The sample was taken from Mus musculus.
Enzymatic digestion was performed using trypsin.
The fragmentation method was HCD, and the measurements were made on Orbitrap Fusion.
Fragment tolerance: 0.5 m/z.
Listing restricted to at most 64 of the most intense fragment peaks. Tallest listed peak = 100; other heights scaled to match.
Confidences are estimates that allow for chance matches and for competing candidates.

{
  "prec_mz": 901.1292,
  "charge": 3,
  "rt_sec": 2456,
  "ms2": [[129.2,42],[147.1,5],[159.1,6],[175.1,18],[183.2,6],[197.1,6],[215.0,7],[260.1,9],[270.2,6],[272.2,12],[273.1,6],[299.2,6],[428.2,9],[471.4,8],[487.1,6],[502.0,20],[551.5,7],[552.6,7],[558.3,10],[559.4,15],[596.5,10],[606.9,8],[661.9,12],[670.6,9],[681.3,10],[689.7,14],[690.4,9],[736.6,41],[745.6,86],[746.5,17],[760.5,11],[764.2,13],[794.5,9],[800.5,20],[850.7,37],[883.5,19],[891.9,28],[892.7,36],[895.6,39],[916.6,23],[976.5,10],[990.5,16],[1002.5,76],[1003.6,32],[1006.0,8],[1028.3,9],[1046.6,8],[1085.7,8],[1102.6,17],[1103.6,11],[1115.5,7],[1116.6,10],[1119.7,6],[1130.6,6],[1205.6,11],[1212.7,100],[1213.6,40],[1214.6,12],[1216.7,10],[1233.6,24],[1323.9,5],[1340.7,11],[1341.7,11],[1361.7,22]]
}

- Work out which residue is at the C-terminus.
  The residue is arginine (R).

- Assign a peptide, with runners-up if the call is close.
  IRSNSEISSQMKQPLPTNMPSISR, probability 0.99

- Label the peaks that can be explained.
  1212.7 -> y11+; 745.6 -> b13++; 1002.5 -> y9+; 736.6 -> b13-H2O++; 1213.6 -> y11+ isotope; 850.7 -> b15++; 1003.6 -> y9+ isotope; 1233.6 -> b11+; 1361.7 -> b12+; 502.0 -> y9++; 800.5 -> y14++ or b7+; 175.1 -> y1+; 1102.6 -> b10+; 559.4 -> y5+; 661.9 -> y12-H2O++; 1103.6 -> b10+ isotope; 1205.6 -> a11+; 1340.7 -> y12+; 1341.7 -> y12+ isotope; 1216.7 -> y22++; 681.3 -> b12++; 558.3 -> b5+; 690.4 -> y6+; 471.4 -> b4+; 606.9 -> y11++; 1115.5 -> y10+; 270.2 -> b2+

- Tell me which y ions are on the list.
  y1, y5, y6, y9, y10, y11, y12 and y22.

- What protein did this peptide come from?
  Adenomatous polyposis coli protein (Apc, Q61315), residues 2203 to 2226.